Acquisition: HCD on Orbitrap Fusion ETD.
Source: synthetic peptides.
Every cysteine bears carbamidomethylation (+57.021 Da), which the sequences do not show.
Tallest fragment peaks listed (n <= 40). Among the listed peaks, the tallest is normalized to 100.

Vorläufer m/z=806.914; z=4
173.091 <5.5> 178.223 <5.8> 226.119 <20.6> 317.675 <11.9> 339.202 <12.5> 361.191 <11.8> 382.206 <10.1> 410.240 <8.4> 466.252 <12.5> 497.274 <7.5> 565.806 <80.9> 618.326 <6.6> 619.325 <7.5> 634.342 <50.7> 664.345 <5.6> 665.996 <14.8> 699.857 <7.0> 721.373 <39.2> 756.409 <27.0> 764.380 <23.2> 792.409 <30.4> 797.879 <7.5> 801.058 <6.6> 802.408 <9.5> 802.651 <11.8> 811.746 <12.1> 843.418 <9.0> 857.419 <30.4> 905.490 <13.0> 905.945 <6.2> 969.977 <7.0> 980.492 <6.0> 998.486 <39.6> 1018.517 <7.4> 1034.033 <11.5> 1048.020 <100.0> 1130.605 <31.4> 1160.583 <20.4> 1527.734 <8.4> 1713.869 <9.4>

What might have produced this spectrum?
TALSNSPHSRYLAEWPQGVPQLASPAPGHR
Conf.: 99%

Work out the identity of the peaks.
1048.02: b19++; 565.81: y11++; 634.34: y6; 998.49: b18++; 721.37: y7; 1130.61: y11; 857.42: b15++; 792.41: y8; 756.41: y15++; 764.38: b14++; 226.12: internal PQ; 1160.58: b21++; 666.00: b18+++; 905.49: y9; 466.25: y4; 339.20: internal PQL; 811.75: b22+++; 317.68: y6++; 361.19: y7++; 802.65: parent-NH3++++; 382.21: internal PQGV; 802.41: parent-H2O++++; 410.24: internal PQLA; 1527.73: b14; 497.27: internal PQLAS; 699.86: b13++; 969.98: b17++; 905.95: b16++; 980.49: y27+++; 664.35: b12++; 173.09: b2

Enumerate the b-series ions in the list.
b2, b12, b13, b14, b15, b16, b17, b18, b19, b21 and b22.

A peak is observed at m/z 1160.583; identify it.
For m/z 1160.583, the assignment is b21++: the first 21 residues (TALSNSPHSRYLAEWPQGVPQ), charge 2+.

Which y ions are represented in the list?
y4, y6, y7, y8, y9, y11, y15 and y27.